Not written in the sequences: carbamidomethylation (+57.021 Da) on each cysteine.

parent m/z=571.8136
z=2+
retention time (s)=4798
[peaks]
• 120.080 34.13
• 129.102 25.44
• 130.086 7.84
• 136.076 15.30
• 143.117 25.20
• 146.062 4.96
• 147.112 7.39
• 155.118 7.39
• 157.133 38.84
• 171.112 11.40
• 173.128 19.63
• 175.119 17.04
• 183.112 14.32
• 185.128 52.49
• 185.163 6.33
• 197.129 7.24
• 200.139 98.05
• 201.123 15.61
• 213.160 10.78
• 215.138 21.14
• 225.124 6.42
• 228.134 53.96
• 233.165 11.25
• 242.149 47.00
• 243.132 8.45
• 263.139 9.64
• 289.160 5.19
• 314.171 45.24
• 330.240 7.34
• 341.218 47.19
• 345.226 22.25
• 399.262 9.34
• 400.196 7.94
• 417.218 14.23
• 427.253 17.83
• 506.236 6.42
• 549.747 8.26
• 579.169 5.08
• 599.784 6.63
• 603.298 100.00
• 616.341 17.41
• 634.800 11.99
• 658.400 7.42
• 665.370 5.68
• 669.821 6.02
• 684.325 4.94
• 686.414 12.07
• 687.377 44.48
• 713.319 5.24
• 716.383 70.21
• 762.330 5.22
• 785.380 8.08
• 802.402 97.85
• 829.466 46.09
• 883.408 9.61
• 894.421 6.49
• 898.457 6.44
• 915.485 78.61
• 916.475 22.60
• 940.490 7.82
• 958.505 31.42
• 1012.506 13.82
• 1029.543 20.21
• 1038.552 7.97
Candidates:
#1 LAELIWQNR: 90%
Modifications: none; Formula: C52H83N15O14; Monoisotopic mass: 1141.6244 Da; Precursor mass error: -10.3 ppm; Backbone bonds with an ion: 8 of 8; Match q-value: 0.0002; Neutral mass: 1141.613 Da; Residues the ladder does not order: none
Assigned peaks: 157.13 is a2+, 175.12 is y1+, 185.13 is b2+, 289.16 is y2+, 314.17 is b3+, 399.26 is a4+, 400.20 is y3-NH3+, 417.22 is y3+, 427.25 is b4+, 603.30 is y4+, 716.38 is y5+, 829.47 is y6+, 940.49 is y7-H2O+, 958.51 is y7+, 1029.54 is y8+
Probably mixed in: NLIDAGVDGLR [z=2] - 228.13 is b2+, 341.22 is b3+, 345.23 is y3+, 616.34 is y6+, 687.38 is y7+, 802.40 is y8+, 915.49 is y9+

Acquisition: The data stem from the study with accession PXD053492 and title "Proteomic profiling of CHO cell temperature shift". Organism: Cricetulus griseus. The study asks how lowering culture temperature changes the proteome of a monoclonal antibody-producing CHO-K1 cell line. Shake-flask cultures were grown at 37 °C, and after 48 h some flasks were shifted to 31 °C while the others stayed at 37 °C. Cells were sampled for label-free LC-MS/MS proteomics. Digestion of the proteins employed trypsin. Mass spectrometer Orbitrap Eclipse, fragmentation HCD.